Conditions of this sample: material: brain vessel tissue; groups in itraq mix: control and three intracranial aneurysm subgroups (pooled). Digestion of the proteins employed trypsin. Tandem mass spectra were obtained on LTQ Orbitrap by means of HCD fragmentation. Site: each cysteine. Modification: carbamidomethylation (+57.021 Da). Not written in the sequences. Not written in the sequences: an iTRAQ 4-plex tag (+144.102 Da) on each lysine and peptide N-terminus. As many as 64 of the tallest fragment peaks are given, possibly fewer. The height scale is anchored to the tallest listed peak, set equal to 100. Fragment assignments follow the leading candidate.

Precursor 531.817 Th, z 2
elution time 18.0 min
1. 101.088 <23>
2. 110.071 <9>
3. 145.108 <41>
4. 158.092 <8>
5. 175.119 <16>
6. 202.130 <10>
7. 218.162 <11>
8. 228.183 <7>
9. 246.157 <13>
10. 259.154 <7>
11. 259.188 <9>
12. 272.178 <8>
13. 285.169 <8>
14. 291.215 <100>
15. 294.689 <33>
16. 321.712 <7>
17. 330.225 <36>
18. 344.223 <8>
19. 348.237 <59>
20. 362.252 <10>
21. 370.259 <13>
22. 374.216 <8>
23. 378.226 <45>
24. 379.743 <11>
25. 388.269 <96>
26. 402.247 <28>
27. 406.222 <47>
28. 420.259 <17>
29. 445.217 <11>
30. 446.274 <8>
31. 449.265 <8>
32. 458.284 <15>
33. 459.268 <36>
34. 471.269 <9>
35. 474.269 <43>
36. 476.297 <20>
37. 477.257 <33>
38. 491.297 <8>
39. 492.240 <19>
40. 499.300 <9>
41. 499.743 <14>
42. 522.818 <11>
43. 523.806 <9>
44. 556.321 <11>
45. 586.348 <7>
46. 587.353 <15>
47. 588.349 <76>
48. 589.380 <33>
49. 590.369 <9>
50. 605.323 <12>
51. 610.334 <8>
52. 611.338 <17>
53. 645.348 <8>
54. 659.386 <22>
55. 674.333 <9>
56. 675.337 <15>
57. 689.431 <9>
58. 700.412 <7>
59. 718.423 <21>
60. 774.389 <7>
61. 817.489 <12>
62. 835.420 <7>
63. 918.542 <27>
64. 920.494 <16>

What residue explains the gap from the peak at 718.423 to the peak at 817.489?
Observed difference: 99.066. Matching residue: valine (V). Residue mass: 99.068.

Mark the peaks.
y1 at 291.22, y2 at 348.24, y3 at 476.30, y4 at 589.38, y5 at 718.42, y6 at 817.49, b1 at 246.16, b3 at 474.27, b4 at 587.35, y2-H2O at 330.23, y3-H2O at 458.28, y3-NH3 at 459.27, y5-H2O at 700.41, a1 at 218.16, a3 at 446.27, precursor-H2O^2+ at 522.82, whole tag at 145.11

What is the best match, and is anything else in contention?
TVELQGK
Estimated probability: 0.90